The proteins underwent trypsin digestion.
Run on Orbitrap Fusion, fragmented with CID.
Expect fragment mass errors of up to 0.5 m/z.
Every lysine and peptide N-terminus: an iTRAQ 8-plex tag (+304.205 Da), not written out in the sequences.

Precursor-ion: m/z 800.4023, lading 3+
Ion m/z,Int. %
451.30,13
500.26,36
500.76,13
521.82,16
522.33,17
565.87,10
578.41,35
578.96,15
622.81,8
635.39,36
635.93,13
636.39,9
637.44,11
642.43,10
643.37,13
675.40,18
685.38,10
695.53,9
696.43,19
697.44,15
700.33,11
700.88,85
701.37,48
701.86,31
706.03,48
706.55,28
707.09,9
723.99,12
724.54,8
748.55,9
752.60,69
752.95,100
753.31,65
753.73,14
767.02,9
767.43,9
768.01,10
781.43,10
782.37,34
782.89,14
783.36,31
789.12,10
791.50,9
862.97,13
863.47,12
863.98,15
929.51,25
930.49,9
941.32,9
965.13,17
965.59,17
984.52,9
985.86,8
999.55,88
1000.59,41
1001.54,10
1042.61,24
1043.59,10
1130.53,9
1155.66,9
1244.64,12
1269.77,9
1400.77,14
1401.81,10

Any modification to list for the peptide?
None.

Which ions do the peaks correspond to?
675.40: y5, 999.55: y8 +PNL, 500.26: y8^2, 1130.53: y9 +M, 565.87: y9^2, 1244.64: y10 +N, 622.81: y10^2, 637.44: b3 +NAF, 929.51: b5 +YE, 1042.61: b6 +I, 1155.66: b7 +L, 1269.77: b8 +N, 635.39: b8^2, 1400.77: b9 +M, 700.88: b9^2, 862.97: b12^2 +PNL, 984.52: b14^2 +NE, 782.37: b4-H2O, 930.49: b5 isotope, 1000.59: y8 isotope, 1043.59: b6 isotope, 1401.81: b9 isotope

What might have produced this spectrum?
1) NAFYEILNMPNLNEEQR (near certain, 99%)

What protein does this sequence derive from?
Immunoglobulin G-binding protein A (spa, P38507, Staphylococcus aureus), residues 164 to 180.

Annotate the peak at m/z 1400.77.
m/z 1400.77 corresponds to b9, i.e. the first 9 residues (NAFYEILNM), charge 1+.